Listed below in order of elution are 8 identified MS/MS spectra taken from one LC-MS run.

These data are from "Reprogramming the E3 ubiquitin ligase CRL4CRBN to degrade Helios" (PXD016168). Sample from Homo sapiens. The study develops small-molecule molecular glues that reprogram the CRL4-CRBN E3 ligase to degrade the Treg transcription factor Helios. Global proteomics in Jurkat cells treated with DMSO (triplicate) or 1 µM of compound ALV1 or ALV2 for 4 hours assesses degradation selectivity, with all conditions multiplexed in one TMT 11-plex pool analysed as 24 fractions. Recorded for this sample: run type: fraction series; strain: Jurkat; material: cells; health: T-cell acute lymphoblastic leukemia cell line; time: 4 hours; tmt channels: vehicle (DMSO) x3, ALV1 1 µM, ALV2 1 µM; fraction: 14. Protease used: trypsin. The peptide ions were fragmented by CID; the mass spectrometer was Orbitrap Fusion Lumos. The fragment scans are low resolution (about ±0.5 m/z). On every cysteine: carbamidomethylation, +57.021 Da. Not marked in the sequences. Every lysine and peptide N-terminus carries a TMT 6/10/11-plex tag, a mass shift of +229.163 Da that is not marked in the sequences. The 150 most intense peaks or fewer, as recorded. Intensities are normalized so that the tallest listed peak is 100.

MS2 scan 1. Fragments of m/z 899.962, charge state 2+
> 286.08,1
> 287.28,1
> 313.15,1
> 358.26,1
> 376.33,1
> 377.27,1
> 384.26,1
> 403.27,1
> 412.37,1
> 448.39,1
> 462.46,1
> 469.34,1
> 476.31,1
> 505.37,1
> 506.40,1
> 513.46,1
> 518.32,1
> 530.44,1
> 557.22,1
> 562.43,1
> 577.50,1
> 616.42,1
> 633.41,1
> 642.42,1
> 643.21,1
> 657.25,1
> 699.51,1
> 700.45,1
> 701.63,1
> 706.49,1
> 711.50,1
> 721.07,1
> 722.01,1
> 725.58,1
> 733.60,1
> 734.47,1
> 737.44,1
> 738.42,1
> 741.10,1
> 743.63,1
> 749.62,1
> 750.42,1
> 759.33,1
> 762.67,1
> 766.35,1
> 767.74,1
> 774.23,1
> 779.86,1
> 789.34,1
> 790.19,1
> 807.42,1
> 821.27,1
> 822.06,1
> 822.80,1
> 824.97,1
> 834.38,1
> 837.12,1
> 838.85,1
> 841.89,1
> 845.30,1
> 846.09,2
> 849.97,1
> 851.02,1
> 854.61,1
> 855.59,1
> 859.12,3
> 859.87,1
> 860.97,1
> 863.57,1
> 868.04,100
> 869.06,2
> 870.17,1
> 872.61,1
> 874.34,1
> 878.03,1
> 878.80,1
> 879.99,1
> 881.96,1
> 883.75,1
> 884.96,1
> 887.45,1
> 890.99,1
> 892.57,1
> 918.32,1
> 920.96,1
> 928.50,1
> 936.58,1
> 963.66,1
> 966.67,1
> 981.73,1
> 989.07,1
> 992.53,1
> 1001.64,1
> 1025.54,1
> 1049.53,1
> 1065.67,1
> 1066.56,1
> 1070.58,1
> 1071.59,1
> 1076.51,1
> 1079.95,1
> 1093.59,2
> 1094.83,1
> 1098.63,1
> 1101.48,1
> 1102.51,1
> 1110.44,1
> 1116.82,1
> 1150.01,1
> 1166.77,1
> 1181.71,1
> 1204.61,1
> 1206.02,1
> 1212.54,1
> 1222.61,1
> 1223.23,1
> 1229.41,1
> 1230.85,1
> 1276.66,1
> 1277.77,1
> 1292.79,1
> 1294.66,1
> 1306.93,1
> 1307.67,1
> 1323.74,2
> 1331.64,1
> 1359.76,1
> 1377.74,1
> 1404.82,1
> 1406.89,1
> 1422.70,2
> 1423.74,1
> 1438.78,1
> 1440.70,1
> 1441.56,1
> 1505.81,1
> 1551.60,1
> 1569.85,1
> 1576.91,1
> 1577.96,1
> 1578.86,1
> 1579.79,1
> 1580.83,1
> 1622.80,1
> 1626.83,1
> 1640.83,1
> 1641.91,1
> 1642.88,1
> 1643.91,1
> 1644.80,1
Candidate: M(ox)VTETEETQEK, probability 90%
Chemical formula: C69[13C]8H129N15[15N]2O29S
Backbone bonds with an ion: 0 of 10
Organism: Homo sapiens
Measured neutral mass: 1797.909 Da
Interpreted peaks: nothing assigned

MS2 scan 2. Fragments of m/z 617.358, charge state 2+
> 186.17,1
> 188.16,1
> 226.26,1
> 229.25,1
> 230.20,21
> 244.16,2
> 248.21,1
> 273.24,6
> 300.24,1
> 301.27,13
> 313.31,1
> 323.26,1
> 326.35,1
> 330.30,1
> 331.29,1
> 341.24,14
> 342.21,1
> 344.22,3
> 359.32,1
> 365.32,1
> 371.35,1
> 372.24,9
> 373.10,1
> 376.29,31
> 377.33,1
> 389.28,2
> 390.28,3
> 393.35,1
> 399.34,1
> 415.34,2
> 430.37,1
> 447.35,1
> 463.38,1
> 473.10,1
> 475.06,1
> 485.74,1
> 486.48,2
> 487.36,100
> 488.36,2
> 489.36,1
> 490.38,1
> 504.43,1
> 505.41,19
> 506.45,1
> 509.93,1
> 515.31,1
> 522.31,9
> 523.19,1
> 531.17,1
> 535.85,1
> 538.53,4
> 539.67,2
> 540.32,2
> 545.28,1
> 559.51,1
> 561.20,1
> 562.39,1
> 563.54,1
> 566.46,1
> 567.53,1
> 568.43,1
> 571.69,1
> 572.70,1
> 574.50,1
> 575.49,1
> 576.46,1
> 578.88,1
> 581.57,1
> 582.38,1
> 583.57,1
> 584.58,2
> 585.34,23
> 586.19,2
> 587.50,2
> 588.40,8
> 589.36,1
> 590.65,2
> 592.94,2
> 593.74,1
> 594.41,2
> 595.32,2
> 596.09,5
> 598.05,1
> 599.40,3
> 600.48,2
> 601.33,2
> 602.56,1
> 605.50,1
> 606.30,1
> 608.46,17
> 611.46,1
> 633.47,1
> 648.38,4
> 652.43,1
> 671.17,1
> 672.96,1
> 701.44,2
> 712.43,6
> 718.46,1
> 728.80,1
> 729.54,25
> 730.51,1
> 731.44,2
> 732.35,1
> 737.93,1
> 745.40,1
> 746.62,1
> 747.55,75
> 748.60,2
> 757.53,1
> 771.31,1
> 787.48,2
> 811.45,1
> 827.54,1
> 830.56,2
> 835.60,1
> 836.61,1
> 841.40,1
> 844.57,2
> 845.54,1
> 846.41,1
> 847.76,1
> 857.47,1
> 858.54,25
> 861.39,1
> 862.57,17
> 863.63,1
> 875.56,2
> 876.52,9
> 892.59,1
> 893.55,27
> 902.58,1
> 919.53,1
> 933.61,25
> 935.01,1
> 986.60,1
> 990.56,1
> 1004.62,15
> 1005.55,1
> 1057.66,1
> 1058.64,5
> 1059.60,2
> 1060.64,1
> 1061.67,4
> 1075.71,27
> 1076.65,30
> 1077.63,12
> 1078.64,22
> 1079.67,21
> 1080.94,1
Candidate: AADEIEK, probability 90%
Chemical formula: C48[13C]8H94N10[15N]2O18
Backbone bonds with an ion: 5 of 6
Organism: Homo sapiens
Measured neutral mass: 1232.701 Da
Interpreted peaks:
- a1, 273.24
- b1, 301.27
- a2, 344.22
- b2, 372.24
- b2 M+1, 373.10
- y1, 376.29
- y1 M+1, 377.33
- b3, 487.36
- y2, 505.41
- y2 M+1, 506.45
- a4, 588.40
- b4-NH3, 599.40
- b4-NH3 M+1, 600.48
- p-H2O²⁺, 608.46
- a5, 701.44
- b5-NH3, 712.43
- b5 or y4-H2O, 729.54
- y4, 747.55
- y4 M+1, 748.60
- b6, 858.54
- y5, 862.57
- y5 M+1, 863.63
- y6, 933.61

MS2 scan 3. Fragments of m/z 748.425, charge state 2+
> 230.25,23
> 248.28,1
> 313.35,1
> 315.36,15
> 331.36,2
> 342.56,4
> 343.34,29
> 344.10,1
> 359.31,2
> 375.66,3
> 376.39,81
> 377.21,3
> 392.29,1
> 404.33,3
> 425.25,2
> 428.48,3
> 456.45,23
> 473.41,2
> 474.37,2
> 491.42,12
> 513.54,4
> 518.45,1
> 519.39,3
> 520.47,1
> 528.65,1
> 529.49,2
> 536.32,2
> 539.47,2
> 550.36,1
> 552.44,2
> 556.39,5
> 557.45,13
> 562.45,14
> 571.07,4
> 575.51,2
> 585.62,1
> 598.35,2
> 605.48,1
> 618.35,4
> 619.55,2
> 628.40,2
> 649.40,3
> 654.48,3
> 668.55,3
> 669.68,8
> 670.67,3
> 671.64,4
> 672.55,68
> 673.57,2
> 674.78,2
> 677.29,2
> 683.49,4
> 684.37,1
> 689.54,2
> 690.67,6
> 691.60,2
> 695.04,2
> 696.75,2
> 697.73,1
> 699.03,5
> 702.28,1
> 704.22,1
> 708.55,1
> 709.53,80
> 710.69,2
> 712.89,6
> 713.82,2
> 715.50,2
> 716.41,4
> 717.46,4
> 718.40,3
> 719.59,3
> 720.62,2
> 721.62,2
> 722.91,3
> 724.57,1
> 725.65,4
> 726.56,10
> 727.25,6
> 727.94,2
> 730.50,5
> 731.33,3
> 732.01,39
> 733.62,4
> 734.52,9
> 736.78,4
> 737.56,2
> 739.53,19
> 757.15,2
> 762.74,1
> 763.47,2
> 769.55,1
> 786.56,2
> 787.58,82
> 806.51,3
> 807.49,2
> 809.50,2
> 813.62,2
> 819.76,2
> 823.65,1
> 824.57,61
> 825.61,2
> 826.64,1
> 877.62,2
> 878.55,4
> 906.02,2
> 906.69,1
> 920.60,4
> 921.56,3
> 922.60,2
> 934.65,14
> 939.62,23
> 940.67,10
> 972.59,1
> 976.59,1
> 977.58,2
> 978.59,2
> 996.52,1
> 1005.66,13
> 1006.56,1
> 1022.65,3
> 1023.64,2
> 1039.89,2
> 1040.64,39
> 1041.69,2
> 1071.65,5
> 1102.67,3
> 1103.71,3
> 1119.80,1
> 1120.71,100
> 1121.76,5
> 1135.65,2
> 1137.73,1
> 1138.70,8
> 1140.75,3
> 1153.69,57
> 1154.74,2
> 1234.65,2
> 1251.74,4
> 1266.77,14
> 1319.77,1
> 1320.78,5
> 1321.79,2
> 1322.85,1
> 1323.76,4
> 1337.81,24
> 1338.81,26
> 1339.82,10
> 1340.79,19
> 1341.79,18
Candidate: ILTDDFADK, probability 99%
Chemical formula: C62[13C]8H112N12[15N]2O21
Backbone bonds with an ion: 8 of 8
Organism: Homo sapiens
Measured neutral mass: 1494.835 Da
Interpreted peaks:
- a1, 315.36
- b1, 343.34
- y1-NH3, 359.31
- y1, 376.39
- y1 M+1, 377.21
- a2, 428.48
- b2, 456.45
- y2-H2O, 473.41
- y2, 491.42
- a3, 529.49
- b3, 557.45
- y3, 562.45
- b4-H2O, 654.48
- b4, 672.55
- b4 M+1, 673.57
- y4, 709.53
- y4 M+1, 710.69
- p-H2O²⁺, 739.53
- b5, 787.58
- y5-H2O, 806.51
- y5, 824.57
- y5 M+1, 825.61
- b6, 934.65
- y6, 939.62
- y6 M+1, 940.67
- b7, 1005.66
- b7 M+1, 1006.56
- y7-H2O, 1022.65
- y7, 1040.64
- y7 M+1, 1041.69
- b8-H2O, 1102.67
- b8, 1120.71
- b8 M+1, 1121.76
- y8-H2O, 1135.65
- y8, 1153.69
- y8 M+1, 1154.74

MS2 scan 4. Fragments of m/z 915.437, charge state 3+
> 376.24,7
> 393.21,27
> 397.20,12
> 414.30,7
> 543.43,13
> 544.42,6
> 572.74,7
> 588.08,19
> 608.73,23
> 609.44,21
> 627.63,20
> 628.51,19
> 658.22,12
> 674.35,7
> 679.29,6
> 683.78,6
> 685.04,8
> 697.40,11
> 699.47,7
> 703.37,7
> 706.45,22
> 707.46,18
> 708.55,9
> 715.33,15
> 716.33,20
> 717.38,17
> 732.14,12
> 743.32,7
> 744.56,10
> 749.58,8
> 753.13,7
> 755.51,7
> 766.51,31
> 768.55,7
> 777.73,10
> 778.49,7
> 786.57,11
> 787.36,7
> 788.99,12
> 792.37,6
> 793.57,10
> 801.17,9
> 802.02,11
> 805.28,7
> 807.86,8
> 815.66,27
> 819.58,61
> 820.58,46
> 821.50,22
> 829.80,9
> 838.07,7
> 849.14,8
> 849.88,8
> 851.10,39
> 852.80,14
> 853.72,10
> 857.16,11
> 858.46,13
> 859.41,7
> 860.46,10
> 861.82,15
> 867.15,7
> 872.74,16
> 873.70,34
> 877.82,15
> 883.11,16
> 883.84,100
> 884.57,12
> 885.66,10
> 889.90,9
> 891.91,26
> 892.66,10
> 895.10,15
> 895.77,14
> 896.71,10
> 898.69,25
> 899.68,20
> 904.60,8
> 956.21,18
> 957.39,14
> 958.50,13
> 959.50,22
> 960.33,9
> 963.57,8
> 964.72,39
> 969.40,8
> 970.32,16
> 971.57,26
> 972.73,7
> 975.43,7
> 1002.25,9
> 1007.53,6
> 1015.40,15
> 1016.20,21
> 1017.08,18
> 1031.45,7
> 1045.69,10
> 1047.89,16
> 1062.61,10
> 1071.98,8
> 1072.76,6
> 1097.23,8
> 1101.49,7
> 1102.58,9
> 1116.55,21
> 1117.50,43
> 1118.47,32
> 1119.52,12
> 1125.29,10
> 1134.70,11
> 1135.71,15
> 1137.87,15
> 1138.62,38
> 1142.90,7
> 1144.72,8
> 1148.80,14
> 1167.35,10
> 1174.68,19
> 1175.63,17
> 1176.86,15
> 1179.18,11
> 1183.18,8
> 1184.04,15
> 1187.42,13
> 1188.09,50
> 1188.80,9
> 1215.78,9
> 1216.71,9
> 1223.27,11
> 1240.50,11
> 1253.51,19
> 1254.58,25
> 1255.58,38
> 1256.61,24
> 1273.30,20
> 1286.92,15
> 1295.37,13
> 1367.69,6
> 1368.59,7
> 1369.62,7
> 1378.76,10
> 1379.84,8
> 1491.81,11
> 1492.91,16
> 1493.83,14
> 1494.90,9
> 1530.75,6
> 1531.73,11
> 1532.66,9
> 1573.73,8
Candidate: ALEYIPNNAYLHCQIGCCYR, probability 90%
Chemical formula: C117[13C]4H183N32[15N]O34S3
Backbone bonds with an ion: 12 of 19
Organism: Homo sapiens
Measured neutral mass: 2743.289 Da
Interpreted peaks:
- b2, 414.30
- b3, 543.43
- b3 M+1, 544.42
- y4, 658.22
- y10²⁺, 683.78
- b4, 706.45
- y5, 715.33
- y12²⁺, 801.17
- b5, 819.58
- b13²⁺, 895.10
- y15²⁺, 963.57
- y17²⁺, 1101.49
- y8, 1116.55
- b8, 1144.72
- b9, 1215.78
- y9, 1253.51
- b10, 1378.76
- b10 M+1, 1379.84
- b11, 1491.81

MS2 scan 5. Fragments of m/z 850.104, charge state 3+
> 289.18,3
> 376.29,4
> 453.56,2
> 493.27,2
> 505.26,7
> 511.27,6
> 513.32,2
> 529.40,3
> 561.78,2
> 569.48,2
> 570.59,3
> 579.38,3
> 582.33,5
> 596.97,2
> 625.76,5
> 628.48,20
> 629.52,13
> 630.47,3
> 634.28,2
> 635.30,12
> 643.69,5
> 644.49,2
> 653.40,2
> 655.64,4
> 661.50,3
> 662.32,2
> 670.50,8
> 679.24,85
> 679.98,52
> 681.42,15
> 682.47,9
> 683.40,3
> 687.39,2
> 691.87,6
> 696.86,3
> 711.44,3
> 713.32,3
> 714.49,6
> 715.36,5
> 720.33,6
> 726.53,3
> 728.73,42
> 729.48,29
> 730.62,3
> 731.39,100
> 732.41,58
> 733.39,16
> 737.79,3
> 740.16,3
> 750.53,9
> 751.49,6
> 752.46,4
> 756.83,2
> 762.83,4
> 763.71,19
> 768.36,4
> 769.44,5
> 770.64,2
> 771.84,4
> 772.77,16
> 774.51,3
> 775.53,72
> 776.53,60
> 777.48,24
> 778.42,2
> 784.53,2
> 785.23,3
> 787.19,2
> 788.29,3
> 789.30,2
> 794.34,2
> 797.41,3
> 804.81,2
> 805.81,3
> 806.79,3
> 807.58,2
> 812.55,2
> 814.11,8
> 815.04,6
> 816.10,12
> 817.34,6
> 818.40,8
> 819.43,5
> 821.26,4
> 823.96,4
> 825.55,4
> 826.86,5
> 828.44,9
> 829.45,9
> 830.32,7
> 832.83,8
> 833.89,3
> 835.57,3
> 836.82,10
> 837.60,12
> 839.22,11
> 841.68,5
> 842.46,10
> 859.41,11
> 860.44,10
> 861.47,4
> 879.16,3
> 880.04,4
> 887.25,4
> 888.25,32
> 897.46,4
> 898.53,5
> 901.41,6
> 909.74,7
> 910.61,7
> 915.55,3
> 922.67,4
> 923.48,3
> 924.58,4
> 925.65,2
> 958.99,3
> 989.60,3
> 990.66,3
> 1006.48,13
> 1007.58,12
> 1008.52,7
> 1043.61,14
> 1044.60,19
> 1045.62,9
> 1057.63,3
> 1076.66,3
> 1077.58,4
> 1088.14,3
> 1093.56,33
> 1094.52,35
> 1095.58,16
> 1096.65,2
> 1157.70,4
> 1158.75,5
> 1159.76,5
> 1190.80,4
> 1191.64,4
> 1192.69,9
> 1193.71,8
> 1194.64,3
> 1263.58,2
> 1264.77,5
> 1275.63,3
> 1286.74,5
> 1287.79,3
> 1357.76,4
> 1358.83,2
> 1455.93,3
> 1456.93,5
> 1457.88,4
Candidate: VSLVM(ox)PPSTQAVSFQPETDNR, probability 99%
Chemical formula: C107[13C]4H179N28[15N]O37S
Backbone bonds with an ion: 13 of 20
Organism: Homo sapiens
Measured neutral mass: 2547.290 Da
Interpreted peaks:
- y2, 289.18
- y4, 505.26
- b3, 529.40
- b4, 628.48
- b11²⁺, 679.24
- y6-H2O, 713.32
- b12²⁺, 728.73
- y6, 731.39
- y6 M+1, 732.41
- b5, 775.53
- y15²⁺, 839.22
- y7-NH3, 842.46
- y7, 859.41
- y8, 1006.48
- y9, 1093.56
- b9, 1157.70
- y10, 1192.69
- y10 M+1, 1193.71
- y11, 1263.58
- b12, 1455.93

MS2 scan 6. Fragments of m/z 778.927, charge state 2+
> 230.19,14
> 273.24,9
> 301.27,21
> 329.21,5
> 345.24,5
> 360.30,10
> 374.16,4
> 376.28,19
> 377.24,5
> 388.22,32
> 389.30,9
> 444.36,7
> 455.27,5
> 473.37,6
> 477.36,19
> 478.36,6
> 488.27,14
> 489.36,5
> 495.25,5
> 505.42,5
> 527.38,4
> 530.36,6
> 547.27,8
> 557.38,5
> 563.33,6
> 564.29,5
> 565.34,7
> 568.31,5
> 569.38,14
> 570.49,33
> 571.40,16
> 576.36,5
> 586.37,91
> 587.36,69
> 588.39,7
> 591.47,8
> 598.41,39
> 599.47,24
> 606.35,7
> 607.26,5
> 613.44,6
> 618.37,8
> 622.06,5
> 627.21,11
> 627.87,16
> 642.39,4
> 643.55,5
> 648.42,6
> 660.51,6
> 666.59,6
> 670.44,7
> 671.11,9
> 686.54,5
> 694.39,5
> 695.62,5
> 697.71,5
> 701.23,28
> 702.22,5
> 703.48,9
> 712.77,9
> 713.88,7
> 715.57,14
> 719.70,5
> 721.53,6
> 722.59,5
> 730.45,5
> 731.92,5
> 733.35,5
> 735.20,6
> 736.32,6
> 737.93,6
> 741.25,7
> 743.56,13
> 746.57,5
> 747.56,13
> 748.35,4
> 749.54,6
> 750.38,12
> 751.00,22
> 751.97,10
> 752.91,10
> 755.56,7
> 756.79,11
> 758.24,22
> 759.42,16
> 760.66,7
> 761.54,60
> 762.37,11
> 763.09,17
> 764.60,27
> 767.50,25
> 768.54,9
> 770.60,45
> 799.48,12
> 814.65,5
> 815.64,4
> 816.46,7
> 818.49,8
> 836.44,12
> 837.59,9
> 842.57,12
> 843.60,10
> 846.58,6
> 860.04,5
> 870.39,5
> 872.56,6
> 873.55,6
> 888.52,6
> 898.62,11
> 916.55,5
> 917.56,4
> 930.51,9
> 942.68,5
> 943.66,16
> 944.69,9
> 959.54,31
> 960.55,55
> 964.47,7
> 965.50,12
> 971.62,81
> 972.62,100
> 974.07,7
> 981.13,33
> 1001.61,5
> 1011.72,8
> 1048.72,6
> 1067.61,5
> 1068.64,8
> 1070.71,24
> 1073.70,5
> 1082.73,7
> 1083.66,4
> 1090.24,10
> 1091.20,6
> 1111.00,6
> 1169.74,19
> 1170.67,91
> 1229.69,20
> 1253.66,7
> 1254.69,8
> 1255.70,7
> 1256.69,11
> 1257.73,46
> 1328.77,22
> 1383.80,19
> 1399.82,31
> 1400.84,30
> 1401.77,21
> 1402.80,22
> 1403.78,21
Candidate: ASPLPFEPWQR, probability 99%
Chemical formula: C71[13C]4H110N17[15N]O18
Backbone bonds with an ion: 7 of 10
Organism: Homo sapiens
Measured neutral mass: 1555.839 Da
Interpreted peaks:
- a1, 273.24
- b1, 301.27
- a2, 360.30
- b2, 388.22
- b2 M+1, 389.30
- y4-H2O, 568.31
- y4, 586.37
- b4, 598.41
- b6, 842.57
- y7, 959.54
- b7, 971.62
- b8, 1068.64
- y9, 1169.74
- b9, 1254.69
- b9 M+1, 1255.70
- y10, 1256.69

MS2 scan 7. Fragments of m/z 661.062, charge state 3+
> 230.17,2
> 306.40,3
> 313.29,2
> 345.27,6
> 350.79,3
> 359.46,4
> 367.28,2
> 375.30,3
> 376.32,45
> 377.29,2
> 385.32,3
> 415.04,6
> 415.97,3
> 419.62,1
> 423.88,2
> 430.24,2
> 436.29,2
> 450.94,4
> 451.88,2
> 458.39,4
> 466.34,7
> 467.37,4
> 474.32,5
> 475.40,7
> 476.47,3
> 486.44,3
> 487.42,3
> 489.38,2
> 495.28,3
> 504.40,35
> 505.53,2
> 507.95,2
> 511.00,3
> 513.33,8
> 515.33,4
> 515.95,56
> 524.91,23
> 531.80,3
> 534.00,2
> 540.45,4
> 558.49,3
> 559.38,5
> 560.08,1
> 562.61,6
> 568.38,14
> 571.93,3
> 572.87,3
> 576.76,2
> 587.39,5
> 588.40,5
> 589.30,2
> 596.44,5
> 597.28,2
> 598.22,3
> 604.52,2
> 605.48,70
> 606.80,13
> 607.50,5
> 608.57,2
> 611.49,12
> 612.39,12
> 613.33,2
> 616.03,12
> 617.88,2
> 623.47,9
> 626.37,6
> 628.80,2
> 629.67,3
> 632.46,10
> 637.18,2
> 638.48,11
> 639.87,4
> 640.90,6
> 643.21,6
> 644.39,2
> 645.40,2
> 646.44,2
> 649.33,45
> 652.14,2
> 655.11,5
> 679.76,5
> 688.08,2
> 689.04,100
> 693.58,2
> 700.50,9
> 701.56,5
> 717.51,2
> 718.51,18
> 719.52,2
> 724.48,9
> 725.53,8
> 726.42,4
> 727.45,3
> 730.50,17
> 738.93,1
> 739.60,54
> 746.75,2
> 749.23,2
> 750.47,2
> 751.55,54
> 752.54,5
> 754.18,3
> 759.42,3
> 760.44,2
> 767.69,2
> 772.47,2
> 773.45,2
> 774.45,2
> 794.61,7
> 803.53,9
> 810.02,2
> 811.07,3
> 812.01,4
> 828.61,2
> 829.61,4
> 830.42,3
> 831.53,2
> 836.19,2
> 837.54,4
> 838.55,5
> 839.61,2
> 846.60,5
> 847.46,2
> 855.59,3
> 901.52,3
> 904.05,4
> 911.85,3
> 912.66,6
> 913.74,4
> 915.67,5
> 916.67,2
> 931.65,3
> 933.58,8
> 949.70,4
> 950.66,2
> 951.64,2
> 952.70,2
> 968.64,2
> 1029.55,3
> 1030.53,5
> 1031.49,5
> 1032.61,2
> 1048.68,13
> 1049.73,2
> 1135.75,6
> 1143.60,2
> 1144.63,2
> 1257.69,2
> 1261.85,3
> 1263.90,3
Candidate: DPPVLPTVSQLTQK, probability 99%
Chemical formula: C84[13C]8H155N19[15N]2O26
Backbone bonds with an ion: 10 of 13
Organism: Homo sapiens
Measured neutral mass: 1980.164 Da
Interpreted peaks:
- b1, 345.27
- y1, 376.32
- y1 M+1, 377.29
- y2, 504.40
- y2 M+1, 505.53
- b8-H2O²⁺, 515.95
- b8²⁺, 524.91
- b9²⁺, 568.38
- y3-H2O, 587.39
- y3, 605.48
- y9²⁺, 616.03
- b10-H2O²⁺, 623.47
- b10²⁺, 632.46
- b4, 638.48
- b11²⁺, 689.04
- y4-H2O, 700.50
- y4, 718.51
- y4 M+1, 719.52
- b12-H2O²⁺, 730.50
- b12²⁺, 739.60
- b5, 751.55
- b5 M+1, 752.54
- b13²⁺, 803.53
- y5, 846.60
- y5 M+1, 847.46
- y6, 933.58
- b7, 949.70
- b7 M+1, 950.66
- b8, 1048.68
- b8 M+1, 1049.73
- b9, 1135.75

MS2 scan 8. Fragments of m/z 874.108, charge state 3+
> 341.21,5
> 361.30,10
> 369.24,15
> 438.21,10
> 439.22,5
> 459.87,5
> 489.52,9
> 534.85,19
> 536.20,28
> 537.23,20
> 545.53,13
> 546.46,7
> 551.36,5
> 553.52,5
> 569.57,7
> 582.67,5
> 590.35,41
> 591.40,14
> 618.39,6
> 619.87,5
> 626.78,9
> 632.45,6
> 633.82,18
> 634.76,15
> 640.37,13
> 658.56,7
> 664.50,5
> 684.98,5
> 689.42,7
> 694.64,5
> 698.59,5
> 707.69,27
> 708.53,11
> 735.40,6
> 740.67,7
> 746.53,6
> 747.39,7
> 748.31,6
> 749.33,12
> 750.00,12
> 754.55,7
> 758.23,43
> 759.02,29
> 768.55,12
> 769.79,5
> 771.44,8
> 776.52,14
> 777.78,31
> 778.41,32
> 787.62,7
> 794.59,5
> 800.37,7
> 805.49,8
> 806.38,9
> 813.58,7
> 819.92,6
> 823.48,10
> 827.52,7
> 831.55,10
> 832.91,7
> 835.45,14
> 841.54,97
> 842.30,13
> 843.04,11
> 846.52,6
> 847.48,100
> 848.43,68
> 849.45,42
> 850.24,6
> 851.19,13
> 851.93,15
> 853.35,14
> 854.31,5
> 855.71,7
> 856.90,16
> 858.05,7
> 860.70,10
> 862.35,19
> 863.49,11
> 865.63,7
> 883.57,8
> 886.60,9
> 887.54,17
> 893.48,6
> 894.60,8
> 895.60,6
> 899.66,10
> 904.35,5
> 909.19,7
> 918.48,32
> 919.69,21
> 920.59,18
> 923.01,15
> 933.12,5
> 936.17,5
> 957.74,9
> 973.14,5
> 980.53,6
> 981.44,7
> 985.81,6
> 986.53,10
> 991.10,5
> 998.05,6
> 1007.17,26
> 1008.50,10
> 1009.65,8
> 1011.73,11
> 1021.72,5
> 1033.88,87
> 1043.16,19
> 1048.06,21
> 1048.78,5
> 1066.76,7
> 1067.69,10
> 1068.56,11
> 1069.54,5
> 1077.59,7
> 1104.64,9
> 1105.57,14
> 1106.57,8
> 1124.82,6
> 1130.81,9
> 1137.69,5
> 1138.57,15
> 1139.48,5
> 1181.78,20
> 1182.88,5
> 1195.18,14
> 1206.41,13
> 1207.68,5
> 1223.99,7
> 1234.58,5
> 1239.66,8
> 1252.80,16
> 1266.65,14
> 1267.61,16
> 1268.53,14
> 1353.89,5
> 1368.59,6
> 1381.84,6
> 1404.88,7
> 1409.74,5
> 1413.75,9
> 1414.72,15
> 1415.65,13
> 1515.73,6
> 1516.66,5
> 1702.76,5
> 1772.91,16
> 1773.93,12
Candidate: ILANLEQGLAEDGGM(ox)SSVTQEGR, probability 90%
Chemical formula: C105[13C]4H183N30[15N]O41S
Backbone bonds with an ion: 15 of 22
Organism: Homo sapiens
Measured neutral mass: 2619.302 Da
Interpreted peaks:
- y3, 361.30
- y5, 590.35
- y5 M+1, 591.40
- y13²⁺, 684.98
- y6, 689.42
- b12²⁺, 749.33
- b5, 754.55
- y7, 776.52
- b13²⁺, 777.78
- y16²⁺, 805.49
- b14²⁺, 806.38
- b6-H2O, 865.63
- b6, 883.57
- b16²⁺, 923.01
- b18-H2O²⁺, 1007.17
- b7, 1011.73
- y10, 1067.69
- b8, 1068.56
- b8 M+1, 1069.54
- b20²⁺ or y22-H2O²⁺, 1130.81
- b9, 1181.78
- b9 M+1, 1182.88
- b21²⁺, 1195.18
- y12, 1239.66
- b10, 1252.80
- y13, 1368.59
- b11, 1381.84